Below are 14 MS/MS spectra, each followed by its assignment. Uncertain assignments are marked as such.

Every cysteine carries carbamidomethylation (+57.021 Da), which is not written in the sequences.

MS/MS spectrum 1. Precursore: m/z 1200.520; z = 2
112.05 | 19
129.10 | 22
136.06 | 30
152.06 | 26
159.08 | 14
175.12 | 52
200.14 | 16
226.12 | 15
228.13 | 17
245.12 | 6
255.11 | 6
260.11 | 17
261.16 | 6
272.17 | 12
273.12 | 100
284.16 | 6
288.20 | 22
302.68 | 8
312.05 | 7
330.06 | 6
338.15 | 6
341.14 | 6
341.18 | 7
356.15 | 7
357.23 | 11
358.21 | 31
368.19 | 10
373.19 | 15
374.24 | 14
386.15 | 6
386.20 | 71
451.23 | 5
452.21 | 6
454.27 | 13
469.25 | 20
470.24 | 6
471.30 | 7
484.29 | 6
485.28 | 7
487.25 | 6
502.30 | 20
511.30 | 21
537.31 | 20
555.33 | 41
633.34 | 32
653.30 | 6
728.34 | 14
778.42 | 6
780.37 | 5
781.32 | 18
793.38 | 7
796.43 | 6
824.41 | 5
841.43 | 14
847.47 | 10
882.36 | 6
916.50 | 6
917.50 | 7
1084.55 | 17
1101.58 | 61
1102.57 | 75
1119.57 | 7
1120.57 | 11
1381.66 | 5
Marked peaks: 175.12 -> y1 +R, 288.20 -> y2 +L, 653.30 -> y5 +PTS[Phospho], 159.08 -> b2 +SA, 273.12 -> b3 +N, 386.20 -> b4 +L, 357.23 -> y3-H3PO4, 555.33 -> y5-H3PO4, 255.11 -> b3-H2O, 368.19 -> b4-H2O, 245.12 -> a3, 358.21 -> a4, 341.14 -> int PQD
Peptide candidates:
1. SANLITPQDSSHEPTS[Phospho]PTS[Phospho]LR as its M+2 isotope (0.45)
2. SANLITPQDS[Phospho]SHEPTSPTS[Phospho]LR as its M+2 isotope (0.15)
3. SANLITPQDSS[Phospho]HEPTSPTS[Phospho]LR as its M+2 isotope (0.10)
4. none of these (0.30)

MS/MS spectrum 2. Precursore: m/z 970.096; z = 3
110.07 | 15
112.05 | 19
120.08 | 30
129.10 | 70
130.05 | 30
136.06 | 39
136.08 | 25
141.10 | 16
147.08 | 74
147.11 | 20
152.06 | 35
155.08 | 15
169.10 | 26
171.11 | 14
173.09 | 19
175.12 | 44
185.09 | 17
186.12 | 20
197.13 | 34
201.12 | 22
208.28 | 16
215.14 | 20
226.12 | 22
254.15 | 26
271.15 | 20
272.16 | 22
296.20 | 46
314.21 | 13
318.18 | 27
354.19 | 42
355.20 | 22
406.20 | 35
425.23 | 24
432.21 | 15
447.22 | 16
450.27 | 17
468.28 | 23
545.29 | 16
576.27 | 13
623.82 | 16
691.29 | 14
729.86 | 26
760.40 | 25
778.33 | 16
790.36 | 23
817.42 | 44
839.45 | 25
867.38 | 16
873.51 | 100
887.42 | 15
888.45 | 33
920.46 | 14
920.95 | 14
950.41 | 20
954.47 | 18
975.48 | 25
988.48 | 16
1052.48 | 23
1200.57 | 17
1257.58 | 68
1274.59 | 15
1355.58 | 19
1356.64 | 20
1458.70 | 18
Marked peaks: 147.11 -> y1 +K, 318.18 -> y3 +GN, 447.22 -> y4 +E, 691.29 -> y6 +DE, 790.36 -> y7 +V, 975.48 -> y9 +GK, 623.82 -> y12 2+ +GTL, 1458.70 -> y14 +PD, 729.86 -> y14 2+, 271.15 -> b2 +RN, 867.38 -> b8, 129.10 -> y1-H2O, 354.19 -> b3-H3PO4, 425.23 -> b4-H3PO4, 778.33 -> b7-H2O, 950.41 -> b9-H3PO4, 254.15 -> int GTL-H2O, 272.16 -> int GTL
Peptide candidates:
1. RNT[Phospho]ASSVAT[Phospho]LSSNPDGTLGKVDEEGNK as its M+1 isotope (0.35)
2. RNT[Phospho]ASS[Phospho]VATLSSNPDGTLGKVDEEGNK as its M+1 isotope (0.15)
3. RNT[Phospho]AS[Phospho]SVATLSSNPDGTLGKVDEEGNK as its M+1 isotope (0.15)
4. RNT[Phospho]ASSVATLS[Phospho]SNPDGTLGKVDEEGNK as its M+1 isotope (0.10)
5. none of these (0.25)

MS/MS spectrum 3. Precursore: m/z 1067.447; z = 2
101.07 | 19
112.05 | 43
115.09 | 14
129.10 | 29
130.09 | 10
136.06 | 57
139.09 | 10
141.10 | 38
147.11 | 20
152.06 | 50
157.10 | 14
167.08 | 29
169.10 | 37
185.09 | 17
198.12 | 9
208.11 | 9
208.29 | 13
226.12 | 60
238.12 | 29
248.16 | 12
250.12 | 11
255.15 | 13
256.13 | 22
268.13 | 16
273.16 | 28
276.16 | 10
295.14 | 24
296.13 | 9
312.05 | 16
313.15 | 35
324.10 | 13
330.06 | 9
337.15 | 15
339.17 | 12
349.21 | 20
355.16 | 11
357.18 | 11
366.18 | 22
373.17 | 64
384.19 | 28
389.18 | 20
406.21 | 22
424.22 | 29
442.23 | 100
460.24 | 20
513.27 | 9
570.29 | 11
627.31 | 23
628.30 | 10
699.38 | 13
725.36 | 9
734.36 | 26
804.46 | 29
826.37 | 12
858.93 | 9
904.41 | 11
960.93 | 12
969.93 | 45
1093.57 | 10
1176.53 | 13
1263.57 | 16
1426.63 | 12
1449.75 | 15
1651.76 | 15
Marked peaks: 147.11 -> y1 +K, 276.16 -> y2 +E, 169.10 -> b2 +AP, 256.13 -> b3 +S, 384.19 -> b4 +Q, 129.10 -> y1-H2O, 130.09 -> y1-NH3, 442.23 -> y4-H3PO4, 513.27 -> y5-H3PO4, 570.29 -> y6-H3PO4, 627.31 -> y7-H3PO4, 904.41 -> y10-H3PO4, 1176.53 -> y14-H3PO4, 1263.57 -> y15-H3PO4, 1426.63 -> y16-H3PO4, 826.37 -> y18-H3PO4 2+, 238.12 -> b3-H2O, 366.18 -> b4-H2O, 141.10 -> a2, 226.12 -> int GAP, 295.14 -> int PSQ-H2O, 313.15 -> int PSQ, 389.18 -> int PQY, 101.07 -> Imm-Q
Peptide candidates:
1. APSQPQYSGSGAGGYGGAPS[Phospho]EK as its M+1 isotope (0.85)
2. none of these (0.15)
PTMs: phosphorylation on S20
Intensity explained: 44%

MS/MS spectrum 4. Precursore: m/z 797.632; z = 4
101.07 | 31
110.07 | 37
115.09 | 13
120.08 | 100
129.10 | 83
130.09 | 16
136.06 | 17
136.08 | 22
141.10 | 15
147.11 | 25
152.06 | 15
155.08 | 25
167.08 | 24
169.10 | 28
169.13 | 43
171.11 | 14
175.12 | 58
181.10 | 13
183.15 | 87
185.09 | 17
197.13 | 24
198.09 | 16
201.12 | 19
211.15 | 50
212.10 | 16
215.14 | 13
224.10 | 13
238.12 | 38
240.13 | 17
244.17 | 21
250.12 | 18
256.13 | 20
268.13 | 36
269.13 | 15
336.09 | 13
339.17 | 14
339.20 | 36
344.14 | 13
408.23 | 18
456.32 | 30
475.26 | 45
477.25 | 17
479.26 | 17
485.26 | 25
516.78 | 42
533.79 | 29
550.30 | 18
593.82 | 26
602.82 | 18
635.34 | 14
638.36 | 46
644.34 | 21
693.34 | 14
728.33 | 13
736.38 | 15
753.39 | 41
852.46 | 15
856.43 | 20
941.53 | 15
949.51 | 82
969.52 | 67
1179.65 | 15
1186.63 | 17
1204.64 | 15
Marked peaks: 175.12 -> y1 +R, 638.36 -> y5, 753.39 -> y6 +D, 852.46 -> y7 +V, 949.51 -> y8 +P, 475.26 -> y8 2+, 856.43 -> b8, 969.52 -> b9 +L, 485.26 -> b9 2+, 533.79 -> b10 2+ +P, 1179.65 -> b11 +I, 516.78 -> y9-H3PO4 2+, 1186.63 -> y11-H3PO4, 593.82 -> y11-H3PO4 2+, 644.34 -> y12-H3PO4 2+, 728.33 -> y13-NH3 2+, 736.38 -> y14-H3PO4 2+, 141.10 -> b3-H2O 2+, 941.53 -> a9, 155.08 -> int PG, 167.08 -> int PS-H2O, 169.10 -> int AP, 169.13 -> int PV-CO, 171.11 -> int LG, 183.15 -> int LP-CO, 185.09 -> int PS, 197.13 -> int PV, 211.15 -> int LP, 238.12 -> int APS-H2O, 240.13 -> int AAP, 256.13 -> int APS, 336.09 -> int PGT[Phospho], 339.20 -> int PIQ, 101.07 -> Imm-Q, 110.07 -> Imm-H, 120.08 -> Imm-F
Peptide candidates:
1. KLGHSEFGLPIQS[Phospho]AAPSTPGT[Phospho]PVDSTFKR as its M+2 isotope (0.30)
2. KLGHSEFGLPIQS[Phospho]AAPST[Phospho]PGTPVDSTFKR as its M+2 isotope (0.30)
3. KLGHSEFGLPIQSAAPS[Phospho]TPGT[Phospho]PVDSTFKR as its M+2 isotope (0.15)
4. KLGHSEFGLPIQSAAPS[Phospho]T[Phospho]PGTPVDSTFKR as its M+2 isotope (0.10)
5. none of these (0.15)

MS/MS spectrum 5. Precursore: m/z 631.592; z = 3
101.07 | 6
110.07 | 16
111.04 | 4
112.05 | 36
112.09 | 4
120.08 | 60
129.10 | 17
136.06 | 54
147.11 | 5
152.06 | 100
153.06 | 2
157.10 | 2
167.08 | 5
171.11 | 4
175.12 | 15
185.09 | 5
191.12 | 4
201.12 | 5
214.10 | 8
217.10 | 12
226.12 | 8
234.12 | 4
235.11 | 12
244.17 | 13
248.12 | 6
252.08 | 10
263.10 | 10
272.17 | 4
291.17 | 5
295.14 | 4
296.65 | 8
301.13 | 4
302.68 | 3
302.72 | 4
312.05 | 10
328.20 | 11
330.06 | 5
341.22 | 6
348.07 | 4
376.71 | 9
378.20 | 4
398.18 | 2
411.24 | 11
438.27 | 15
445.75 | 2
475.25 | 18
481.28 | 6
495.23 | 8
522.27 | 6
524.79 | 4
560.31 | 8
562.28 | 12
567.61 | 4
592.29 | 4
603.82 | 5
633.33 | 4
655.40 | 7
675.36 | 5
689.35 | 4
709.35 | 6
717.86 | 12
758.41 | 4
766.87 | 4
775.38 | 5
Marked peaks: 147.11 -> y1 +K, 291.17 -> y3 +SG, 378.20 -> y4 +S, 475.25 -> y5 +P, 562.28 -> y6 +S, 675.36 -> y7 +L, 171.11 -> b2 +LG, 129.10 -> y1-H2O, 758.41 -> y8-H2O, 110.07 -> Imm-H
Peptide candidates:
1. LGSS[Phospho]HSNADS[Phospho]TLSPSSGK as its M+1 isotope (0.15)
2. LGS[Phospho]SHSNADS[Phospho]TLSPSSGK as its M+1 isotope (0.15)
3. LGSSHS[Phospho]NADS[Phospho]TLSPSSGK as its M+1 isotope (0.15)
4. LGSSHSNADS[Phospho]T[Phospho]LSPSSGK as its M+1 isotope (0.10)
5. none of these (0.45)

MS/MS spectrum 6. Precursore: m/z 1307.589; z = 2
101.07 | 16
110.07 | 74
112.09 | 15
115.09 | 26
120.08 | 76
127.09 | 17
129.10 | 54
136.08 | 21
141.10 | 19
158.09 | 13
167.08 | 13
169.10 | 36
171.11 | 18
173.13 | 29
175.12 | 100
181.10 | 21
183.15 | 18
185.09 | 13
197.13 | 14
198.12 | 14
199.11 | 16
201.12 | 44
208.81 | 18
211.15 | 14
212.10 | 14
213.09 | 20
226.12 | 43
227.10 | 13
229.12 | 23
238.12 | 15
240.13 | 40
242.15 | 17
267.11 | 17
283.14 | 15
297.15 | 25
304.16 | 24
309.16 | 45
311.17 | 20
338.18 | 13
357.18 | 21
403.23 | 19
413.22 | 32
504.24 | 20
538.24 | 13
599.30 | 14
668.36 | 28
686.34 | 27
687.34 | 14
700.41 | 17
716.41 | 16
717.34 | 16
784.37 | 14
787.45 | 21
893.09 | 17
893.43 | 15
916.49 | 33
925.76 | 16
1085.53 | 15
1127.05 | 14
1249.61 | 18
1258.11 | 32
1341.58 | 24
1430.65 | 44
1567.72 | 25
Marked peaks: 175.12 -> y1 +R, 304.16 -> y2 +E, 403.23 -> y3 +V, 716.41 -> y6 +GQK, 787.45 -> y7 +A, 916.49 -> y8 +E, 504.24 -> b5, 1085.53 -> b10, 158.09 -> y1-NH3, 1430.65 -> y14-H3PO4, 1567.72 -> y15-H3PO4, 784.37 -> y15-H3PO4 2+, 1127.05 -> y22-H3PO4 2+, 1258.11 -> precursor-H3PO4 2+, 242.15 -> int LGA, 338.18 -> int SLH, 357.18 -> int DLGA, 101.07 -> Imm-Q, 110.07 -> Imm-H, 112.09 -> Imm-R-NH3, 120.08 -> Imm-F
Peptide candidates:
1. FDLGALMSLHGESGS[Phospho]DEAGQKVER as its M+1 isotope (0.50)
2. FDLGALMSLHGES[Phospho]GSDEAGQKVER as its M+1 isotope (0.40)

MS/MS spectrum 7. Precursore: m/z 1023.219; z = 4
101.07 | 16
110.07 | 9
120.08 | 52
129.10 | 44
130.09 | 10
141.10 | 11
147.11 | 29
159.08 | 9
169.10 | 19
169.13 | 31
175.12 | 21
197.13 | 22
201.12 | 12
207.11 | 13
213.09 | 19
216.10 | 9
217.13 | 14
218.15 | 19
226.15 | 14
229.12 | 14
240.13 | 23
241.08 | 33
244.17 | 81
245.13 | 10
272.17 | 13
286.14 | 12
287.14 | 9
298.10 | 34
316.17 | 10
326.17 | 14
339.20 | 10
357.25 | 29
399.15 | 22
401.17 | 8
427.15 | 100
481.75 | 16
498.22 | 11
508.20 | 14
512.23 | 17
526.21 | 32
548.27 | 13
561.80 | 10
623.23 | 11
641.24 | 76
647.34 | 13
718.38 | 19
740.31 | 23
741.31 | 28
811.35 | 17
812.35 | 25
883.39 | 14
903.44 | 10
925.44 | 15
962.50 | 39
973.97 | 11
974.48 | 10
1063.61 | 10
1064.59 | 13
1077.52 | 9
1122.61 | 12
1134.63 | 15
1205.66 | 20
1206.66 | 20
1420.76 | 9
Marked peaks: 147.11 -> y1 +K, 218.15 -> y2 +A, 548.27 -> y5 +NTD, 647.34 -> y6 +V, 718.38 -> y7 +A, 962.50 -> y9 +PF, 481.75 -> y9 2+, 1077.52 -> y10 +D, 159.08 -> b2 +TG, 287.14 -> b3 +Q, 903.44 -> b9, 129.10 -> y1-H2O, 130.09 -> y1-NH3, 201.12 -> y2-NH3, 641.24 -> b12-NH3 2+, 240.13 -> int PAA, 316.17 -> int PFA, 326.17 -> int PVE, 339.20 -> int PAAV, 101.07 -> Imm-Q, 120.08 -> Imm-F
Peptide candidates:
1. TGQSATSNRPMS[Phospho]PASITSQS[Phospho]KPAAVPVEADPFAVNTDAK as its M+1 isotope (0.15)
2. TGQSATSNRPMS[Phospho]PAS[Phospho]ITSQSKPAAVPVEADPFAVNTDAK as its M+1 isotope (0.15)
3. TGQSATSNRPMS[Phospho]PASITS[Phospho]QSKPAAVPVEADPFAVNTDAK as its M+1 isotope (0.15)
4. TGQSATSNRPMS[Phospho]PASIT[Phospho]SQSKPAAVPVEADPFAVNTDAK as its M+1 isotope (0.10)
5. none of these (0.45)

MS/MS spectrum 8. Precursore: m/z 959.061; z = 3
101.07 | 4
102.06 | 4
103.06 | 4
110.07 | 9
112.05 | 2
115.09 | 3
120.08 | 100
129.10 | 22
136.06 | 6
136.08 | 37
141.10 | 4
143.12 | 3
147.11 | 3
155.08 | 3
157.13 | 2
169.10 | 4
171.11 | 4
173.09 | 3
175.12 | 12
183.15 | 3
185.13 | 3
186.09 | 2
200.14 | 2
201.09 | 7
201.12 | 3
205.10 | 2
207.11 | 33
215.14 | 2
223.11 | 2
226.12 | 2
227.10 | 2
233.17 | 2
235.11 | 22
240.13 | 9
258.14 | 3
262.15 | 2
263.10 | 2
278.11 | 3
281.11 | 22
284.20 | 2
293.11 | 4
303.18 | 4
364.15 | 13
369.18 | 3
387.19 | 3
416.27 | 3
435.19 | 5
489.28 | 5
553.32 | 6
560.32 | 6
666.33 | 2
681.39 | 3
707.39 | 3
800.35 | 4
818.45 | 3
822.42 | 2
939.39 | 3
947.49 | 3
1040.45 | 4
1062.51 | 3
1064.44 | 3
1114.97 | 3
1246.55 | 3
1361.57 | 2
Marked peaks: 175.12 -> y1 +R, 303.18 -> y2 +Q, 416.27 -> y3 +L, 553.32 -> y4 +H, 681.39 -> y5 +Q, 818.45 -> y6 +H, 947.49 -> y7 +E, 1062.51 -> y8 +D, 235.11 -> b2 +AY, 364.15 -> b3 +E, 435.19 -> b4 +A, 1246.55 -> y10-H3PO4, 1361.57 -> y11-H3PO4, 939.39 -> y15-H3PO4 2+, 1064.44 -> y17-H3PO4 2+, 1114.97 -> y18-H3PO4 2+, 800.35 -> b14-H3PO4 2+, 207.11 -> a2, 101.07 -> Imm-Q, 102.06 -> Imm-E, 110.07 -> Imm-H, 136.08 -> Imm-Y
Peptide candidates:
1. AYEALTSYYDTHDS[Phospho]DDEHQHLQR as its M+1 isotope (0.90)
2. AYEALTSYYDT[Phospho]HDSDDEHQHLQR as its M+1 isotope (0.05)
PTMs: phosphorylation on S14
Intensity explained: 40%

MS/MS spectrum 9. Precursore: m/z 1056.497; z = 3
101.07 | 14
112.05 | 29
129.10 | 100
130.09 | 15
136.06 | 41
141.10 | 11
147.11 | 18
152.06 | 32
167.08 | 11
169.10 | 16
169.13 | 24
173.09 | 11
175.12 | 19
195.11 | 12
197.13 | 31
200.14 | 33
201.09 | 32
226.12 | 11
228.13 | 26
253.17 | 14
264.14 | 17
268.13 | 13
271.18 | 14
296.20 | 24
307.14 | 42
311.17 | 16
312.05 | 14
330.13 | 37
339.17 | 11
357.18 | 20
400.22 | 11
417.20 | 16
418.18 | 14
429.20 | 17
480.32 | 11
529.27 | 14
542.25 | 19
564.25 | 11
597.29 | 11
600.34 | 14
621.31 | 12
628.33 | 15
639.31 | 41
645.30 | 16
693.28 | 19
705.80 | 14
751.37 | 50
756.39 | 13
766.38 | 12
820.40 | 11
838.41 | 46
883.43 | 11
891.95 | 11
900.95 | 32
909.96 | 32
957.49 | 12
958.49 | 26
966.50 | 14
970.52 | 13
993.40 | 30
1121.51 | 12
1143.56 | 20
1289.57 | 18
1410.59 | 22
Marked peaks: 147.11 -> y1 +K, 307.14 -> y2 +C, 564.25 -> y4 +EQ, 693.28 -> y5 +E, 993.40 -> y8 +NAD, 1121.51 -> y9 +K, 1289.57 -> y11 +PA, 645.30 -> y11 2+, 200.14 -> b2 +AK, 271.18 -> b3 +A, 400.22 -> b4 +E, 529.27 -> b5 +E, 628.33 -> b6 +V, 756.39 -> b7 +Q, 1143.56 -> b12, 129.10 -> y1-H2O, 130.09 -> y1-NH3, 417.20 -> y3-H2O, 418.18 -> y3-NH3, 253.17 -> b3-H2O, 883.43 -> b9-NH3, 600.34 -> a6, 296.20 -> int PVV, 330.13 -> int AEE, 339.17 -> int EVQ-H2O, 357.18 -> int EVQ, 429.20 -> int AEEV, 480.32 -> int PVVLA, 101.07 -> Imm-Q
Peptide candidates:
1. AKAEEVQGSATAPVVLASS[Phospho]PAKNADEEQCK as its M+2 isotope (0.70)
2. AKAEEVQGSATAPVVLAS[Phospho]SPAKNADEEQCK as its M+2 isotope (0.20)

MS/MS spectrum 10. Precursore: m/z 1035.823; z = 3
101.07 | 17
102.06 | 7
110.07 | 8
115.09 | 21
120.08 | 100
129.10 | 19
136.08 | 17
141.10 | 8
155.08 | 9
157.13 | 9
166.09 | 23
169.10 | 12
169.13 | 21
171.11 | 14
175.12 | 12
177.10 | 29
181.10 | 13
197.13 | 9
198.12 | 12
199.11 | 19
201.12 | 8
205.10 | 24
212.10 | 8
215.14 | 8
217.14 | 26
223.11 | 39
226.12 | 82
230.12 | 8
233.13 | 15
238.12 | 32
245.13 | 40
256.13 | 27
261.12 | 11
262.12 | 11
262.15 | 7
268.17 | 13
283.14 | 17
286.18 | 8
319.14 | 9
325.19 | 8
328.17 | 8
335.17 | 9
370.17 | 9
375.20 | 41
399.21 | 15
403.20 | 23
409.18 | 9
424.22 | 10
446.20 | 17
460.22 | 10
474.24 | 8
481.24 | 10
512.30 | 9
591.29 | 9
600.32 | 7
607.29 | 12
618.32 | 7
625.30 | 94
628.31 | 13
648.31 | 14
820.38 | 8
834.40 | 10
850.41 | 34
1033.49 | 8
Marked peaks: 175.12 -> y1 +R, 262.15 -> y2 +S, 399.21 -> y3 +H, 335.17 -> y6 2+ +QAA, 1033.49 -> b10, 101.07 -> a1, 102.06 -> Imm-E, 110.07 -> Imm-H
Peptide candidates:
1. QMQSISSSLAAPPES[Phospho]AGSDSVARPQAAHSR as its M+2 isotope (0.10)
2. QMQSISSSLAAPPESAGS[Phospho]DSVARPQAAHSR as its M+2 isotope (0.10)
3. QMQS[Phospho]ISSSLAAPPESAGSDSVARPQAAHSR as its M+2 isotope (0.10)
4. QMQSISSSLAAPPESAGSDS[Phospho]VARPQAAHSR as its M+2 isotope (0.05)
5. none of these (0.65)

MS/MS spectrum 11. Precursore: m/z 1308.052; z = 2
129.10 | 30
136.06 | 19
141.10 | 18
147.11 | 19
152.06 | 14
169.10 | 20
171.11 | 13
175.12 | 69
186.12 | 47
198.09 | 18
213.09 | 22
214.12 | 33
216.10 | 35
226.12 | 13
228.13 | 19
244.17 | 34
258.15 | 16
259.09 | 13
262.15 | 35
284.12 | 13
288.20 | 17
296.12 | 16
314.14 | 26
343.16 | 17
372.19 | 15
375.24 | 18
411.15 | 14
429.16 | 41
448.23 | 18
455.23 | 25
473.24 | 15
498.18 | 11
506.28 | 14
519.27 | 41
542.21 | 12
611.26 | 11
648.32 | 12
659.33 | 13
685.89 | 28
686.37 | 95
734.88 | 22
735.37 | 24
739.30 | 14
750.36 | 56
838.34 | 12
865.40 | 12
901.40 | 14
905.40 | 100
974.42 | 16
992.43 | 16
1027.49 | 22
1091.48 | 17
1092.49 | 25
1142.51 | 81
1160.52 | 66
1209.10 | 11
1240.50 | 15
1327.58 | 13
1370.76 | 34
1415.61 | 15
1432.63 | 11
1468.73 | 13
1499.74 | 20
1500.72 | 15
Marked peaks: 175.12 -> y1 +R, 288.20 -> y2 +L, 448.23 -> y3 +C, 519.27 -> y4 +A, 648.32 -> y5 +E, 905.40 -> y7 +PC, 992.43 -> y8 +S, 1160.52 -> y10 +PA, 1432.63 -> y13 +SGQ, 258.15 -> b3 +SGI, 372.19 -> b4 +N, 473.24 -> b5 +T, 901.40 -> b9, 974.42 -> y8-H2O, 1142.51 -> y10-H2O, 1327.58 -> y12-H2O, 1415.61 -> y13-NH3, 865.40 -> y16-H3PO4 2+, 455.23 -> b5-H2O, 296.12 -> int TPD-H2O, 314.14 -> int TPD, 429.16 -> int PDTD
Peptide candidates:
1. SGINTPDTDS[Phospho]LSGQPASPCEACLR as its M+2 isotope (0.75)
2. SGINTPDTDSLSGQPAS[Phospho]PCEACLR as its M+2 isotope (0.15)
3. SGINTPDT[Phospho]DSLSGQPASPCEACLR as its M+2 isotope (0.05)

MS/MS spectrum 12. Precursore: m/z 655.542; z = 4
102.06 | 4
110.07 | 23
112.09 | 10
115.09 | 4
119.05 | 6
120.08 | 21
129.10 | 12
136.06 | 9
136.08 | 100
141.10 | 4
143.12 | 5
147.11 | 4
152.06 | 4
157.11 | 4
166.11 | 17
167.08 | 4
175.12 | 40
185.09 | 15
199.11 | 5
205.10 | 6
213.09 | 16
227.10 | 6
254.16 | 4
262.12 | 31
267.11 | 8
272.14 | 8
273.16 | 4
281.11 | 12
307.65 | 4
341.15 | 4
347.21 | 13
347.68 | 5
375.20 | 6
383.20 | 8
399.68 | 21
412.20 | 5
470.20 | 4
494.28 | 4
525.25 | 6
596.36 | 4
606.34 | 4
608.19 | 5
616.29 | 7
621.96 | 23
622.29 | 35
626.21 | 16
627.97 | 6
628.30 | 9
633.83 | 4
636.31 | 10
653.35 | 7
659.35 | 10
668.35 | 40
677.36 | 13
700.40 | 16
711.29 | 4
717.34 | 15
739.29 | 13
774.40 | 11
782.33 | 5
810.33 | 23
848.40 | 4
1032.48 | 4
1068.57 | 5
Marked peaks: 175.12 -> y1 +R, 700.40 -> y6, 717.34 -> y12 2+, 267.11 -> b2 +HE, 626.21 -> b5 +DED, 739.29 -> b6 +L, 810.33 -> b7 +A, 157.11 -> y1-H2O, 272.14 -> y2-H2O, 668.35 -> y12-H3PO4 2+, 774.40 -> y14-H3PO4 2+, 608.19 -> b5-H2O, 782.33 -> a7, 167.08 -> int PS-H2O, 185.09 -> int PS, 199.11 -> int PE-CO, 213.09 -> int PD, 227.10 -> int PE, 254.16 -> int RP, 383.20 -> int PER, 102.06 -> Imm-E, 110.07 -> Imm-H, 112.09 -> Imm-R-NH3, 136.08 -> Imm-Y
Peptide candidates:
1. HEDEDLAYPDPERPSS[Phospho]PSLLDR as its M+1 isotope (0.75)
2. HEDEDLAYPDPERPS[Phospho]SPSLLDR as its M+1 isotope (0.15)

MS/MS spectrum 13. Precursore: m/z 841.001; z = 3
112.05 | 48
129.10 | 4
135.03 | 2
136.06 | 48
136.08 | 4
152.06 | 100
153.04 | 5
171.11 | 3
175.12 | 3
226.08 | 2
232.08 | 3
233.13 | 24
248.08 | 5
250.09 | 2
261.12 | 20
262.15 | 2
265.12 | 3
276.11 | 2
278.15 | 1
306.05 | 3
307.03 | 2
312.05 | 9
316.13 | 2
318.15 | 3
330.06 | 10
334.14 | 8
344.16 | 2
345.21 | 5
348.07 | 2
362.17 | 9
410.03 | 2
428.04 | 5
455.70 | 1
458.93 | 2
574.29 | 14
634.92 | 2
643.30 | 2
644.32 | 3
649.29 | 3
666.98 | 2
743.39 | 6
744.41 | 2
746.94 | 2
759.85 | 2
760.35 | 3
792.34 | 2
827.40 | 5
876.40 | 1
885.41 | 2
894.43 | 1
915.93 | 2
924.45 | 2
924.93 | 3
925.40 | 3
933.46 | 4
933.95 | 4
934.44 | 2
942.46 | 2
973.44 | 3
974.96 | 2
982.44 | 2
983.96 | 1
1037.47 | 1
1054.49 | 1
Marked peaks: 175.12 -> y1 +R, 262.15 -> y2 +S, 574.29 -> y5 +PSQ, 261.12 -> b2 +PY, 362.17 -> b3 +T, 643.30 -> b6 +PPS, 827.40 -> y8-H3PO4, 344.16 -> b3-H2O, 233.13 -> a2, 136.08 -> Imm-Y
Peptide candidates:
1. PYTPPSHRS[Phospho]PASS[Phospho]APSS[Phospho]PSQSR (0.30)
2. PYTPPSHRSPAS[Phospho]S[Phospho]APSS[Phospho]PSQSR (0.15)
3. PYTPPSHRS[Phospho]PAS[Phospho]SAPSS[Phospho]PSQSR (0.15)
4. PYTPPSHRS[Phospho]PASS[Phospho]APS[Phospho]SPSQSR (0.05)
5. none of these (0.35)

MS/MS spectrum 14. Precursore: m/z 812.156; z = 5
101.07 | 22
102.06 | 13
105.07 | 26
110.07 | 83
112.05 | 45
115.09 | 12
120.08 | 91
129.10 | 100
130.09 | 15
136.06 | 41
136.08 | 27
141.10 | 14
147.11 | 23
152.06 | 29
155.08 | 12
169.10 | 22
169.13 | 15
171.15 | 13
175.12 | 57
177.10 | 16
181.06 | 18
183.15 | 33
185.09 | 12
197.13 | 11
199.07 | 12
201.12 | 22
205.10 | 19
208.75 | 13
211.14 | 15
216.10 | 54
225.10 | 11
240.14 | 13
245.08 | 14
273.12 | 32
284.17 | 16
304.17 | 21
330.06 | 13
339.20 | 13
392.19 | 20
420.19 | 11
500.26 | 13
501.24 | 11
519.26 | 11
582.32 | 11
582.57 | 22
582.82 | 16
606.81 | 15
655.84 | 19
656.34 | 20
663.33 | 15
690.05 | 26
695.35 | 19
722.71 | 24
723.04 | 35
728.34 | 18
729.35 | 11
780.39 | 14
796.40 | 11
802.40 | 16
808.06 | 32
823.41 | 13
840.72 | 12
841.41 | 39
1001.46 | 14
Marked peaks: 175.12 -> y1 +R, 500.26 -> y4 +SHT, 663.33 -> y5 +Y, 1001.46 -> y8 +NSH, 655.84 -> y11 2+ +PVI, 216.10 -> b2 +SQ, 273.12 -> b3 +G, 420.19 -> b4 +F, 519.26 -> b5 +V, 199.07 -> b2-NH3, 501.24 -> b5-H2O, 392.19 -> a4, 304.17 -> int GFV, 101.07 -> Imm-Q, 102.06 -> Imm-E, 110.07 -> Imm-H, 120.08 -> Imm-F, 136.08 -> Imm-Y, 656.34 -> y11 2+ iso1
Peptide candidates:
1. SQGFVVDEDDDNNT[Phospho]PGNATHSQLHSPVINSHYSHTR as its M+1 isotope (0.40)
2. SQGFVVDEDDDNNTPGNATHSQLHS[Phospho]PVINSHYSHTR as its M+1 isotope (0.10)
3. SQGFVVDEDDDNN[Deamidated]T[Phospho]PGNATHSQLHSPVINSHYSHTR (0.10)
4. SQGFVVDEDDDN[Deamidated]NT[Phospho]PGNATHSQLHSPVINSHYSHTR (0.10)
5. none of these (0.30)

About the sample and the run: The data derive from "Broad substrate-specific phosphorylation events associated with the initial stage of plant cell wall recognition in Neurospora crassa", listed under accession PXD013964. This one is from Neurospora crassa. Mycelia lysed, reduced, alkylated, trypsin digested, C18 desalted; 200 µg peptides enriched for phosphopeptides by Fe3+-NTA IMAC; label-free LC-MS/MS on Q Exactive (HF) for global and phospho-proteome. Protease: trypsin.